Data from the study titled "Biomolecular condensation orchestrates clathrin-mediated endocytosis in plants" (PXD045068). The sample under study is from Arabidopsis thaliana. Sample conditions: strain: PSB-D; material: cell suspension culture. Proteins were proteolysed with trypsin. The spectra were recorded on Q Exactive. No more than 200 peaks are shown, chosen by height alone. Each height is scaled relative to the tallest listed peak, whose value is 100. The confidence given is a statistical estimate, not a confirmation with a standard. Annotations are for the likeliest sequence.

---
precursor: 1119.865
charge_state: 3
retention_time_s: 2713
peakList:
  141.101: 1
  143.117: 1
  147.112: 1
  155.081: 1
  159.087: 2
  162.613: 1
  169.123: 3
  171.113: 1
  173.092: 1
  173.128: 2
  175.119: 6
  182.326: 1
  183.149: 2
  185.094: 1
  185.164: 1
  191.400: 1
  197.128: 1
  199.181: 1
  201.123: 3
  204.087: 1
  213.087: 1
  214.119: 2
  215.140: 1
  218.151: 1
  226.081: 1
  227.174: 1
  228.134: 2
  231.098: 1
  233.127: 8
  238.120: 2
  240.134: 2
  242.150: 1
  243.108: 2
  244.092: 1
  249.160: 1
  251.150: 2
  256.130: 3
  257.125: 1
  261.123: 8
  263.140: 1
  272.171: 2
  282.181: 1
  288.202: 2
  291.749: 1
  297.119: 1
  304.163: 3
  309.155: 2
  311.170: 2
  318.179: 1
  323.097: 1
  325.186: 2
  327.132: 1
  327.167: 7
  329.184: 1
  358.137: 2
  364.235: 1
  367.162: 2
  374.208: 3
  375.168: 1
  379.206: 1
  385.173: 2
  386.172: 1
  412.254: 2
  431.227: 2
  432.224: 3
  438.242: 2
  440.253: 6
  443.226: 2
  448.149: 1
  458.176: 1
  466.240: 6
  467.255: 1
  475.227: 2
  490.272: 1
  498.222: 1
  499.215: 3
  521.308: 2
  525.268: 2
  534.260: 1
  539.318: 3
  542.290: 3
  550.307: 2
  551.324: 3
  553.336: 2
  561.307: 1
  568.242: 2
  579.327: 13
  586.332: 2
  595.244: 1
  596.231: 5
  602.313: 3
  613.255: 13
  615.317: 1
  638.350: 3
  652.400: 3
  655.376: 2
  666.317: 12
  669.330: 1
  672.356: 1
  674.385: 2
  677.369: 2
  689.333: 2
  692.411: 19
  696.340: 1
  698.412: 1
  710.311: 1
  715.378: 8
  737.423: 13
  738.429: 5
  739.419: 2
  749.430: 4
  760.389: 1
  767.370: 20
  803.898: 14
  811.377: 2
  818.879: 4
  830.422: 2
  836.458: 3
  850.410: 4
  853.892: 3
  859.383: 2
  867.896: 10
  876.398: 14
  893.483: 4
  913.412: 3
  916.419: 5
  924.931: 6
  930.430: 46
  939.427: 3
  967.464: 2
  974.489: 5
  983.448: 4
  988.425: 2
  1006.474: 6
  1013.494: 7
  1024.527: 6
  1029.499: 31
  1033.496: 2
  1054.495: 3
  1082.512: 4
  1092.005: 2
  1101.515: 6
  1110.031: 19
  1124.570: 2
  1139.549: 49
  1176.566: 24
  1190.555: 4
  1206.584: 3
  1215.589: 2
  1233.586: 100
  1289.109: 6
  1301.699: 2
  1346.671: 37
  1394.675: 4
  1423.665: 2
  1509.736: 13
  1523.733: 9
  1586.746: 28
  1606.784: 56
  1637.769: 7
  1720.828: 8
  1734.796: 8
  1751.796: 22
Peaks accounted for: 175.119: y1 +R, 304.163: y2 +E, 432.224: y3 +Q, 666.317: y5 +SF, 767.370: y6 +T, 930.430: y7 +Y, 1029.499: y8 +V, 1176.566: y9 +F, 1233.586: y10 +G, 1346.671: y11 +L, 1509.736: y12 +Y, 1606.784: y13 +P, 803.898: y13++, 1720.828: y14 +N, 1110.031: y19++, 201.123: b2 +TV, 329.184: b3 +Q, 466.240: b4 +H, 579.327: b5 +L, 692.411: b6 +I, 749.430: b7 +G, 836.458: b8 +S, 893.483: b9 +G, 1024.527: b10 +M, 1139.549: b11 +D, 1394.675: b14 +PGT, 1523.733: b15 +E, 1637.769: b16 +N, 1751.796: b17 +N, 876.398: b17++, 924.931: b18++ +P, 1006.474: b19++ +Y, 913.412: y7-NH3, 1215.589: y10-H2O, 1101.515: y19-NH3++, 311.170: b3-H2O, 561.307: b5-H2O, 438.242: b9-H2O++, 689.333: b14-NH3++, 1734.796: b17-NH3, 867.896: b17-NH3++, 916.419: b18-NH3++, 1054.495: b20-NH3++, 1082.512: b21-H2O++, 173.128: a2, 143.117: IG-CO internal, 155.081: PG internal, 171.113: IG internal, 185.094: DP-CO internal, 199.181: LI-CO internal, 213.087: DP internal, 226.081: EN-H2O internal, 227.174: LI internal, 228.134: VQ internal, 231.098: TE internal, 233.127: PY-CO internal, 238.120: PGT-H2O internal, 244.092: EN internal, 251.150: HL internal, 256.130: PGT internal, 261.123: PY internal, 263.140: VY internal, 318.179: LGF internal, 358.137: ENN internal, 364.235: HLI internal, 374.208: PYL internal, 375.168: NPY internal, 379.206: QHL internal, 385.173: PGTE internal, 431.227: PYLG internal, 499.215: YTSF internal, 613.255: PGTENN internal, 677.369: PYLGFV internal, 386.172: PGTE internal 13C
Proposed sequence: TVQHLIGSGMDPGTENNPYLGFVYTSFQER (0.99)
Molecular formula: C149H221N39O48S | Explained intensity: 75% | Bonds covered: 25 of 29 | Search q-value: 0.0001 | Precursor neutral mass: 3356.573 Da | Order not fixed by the main ion series: T1-V2, P12-T14, S26-F27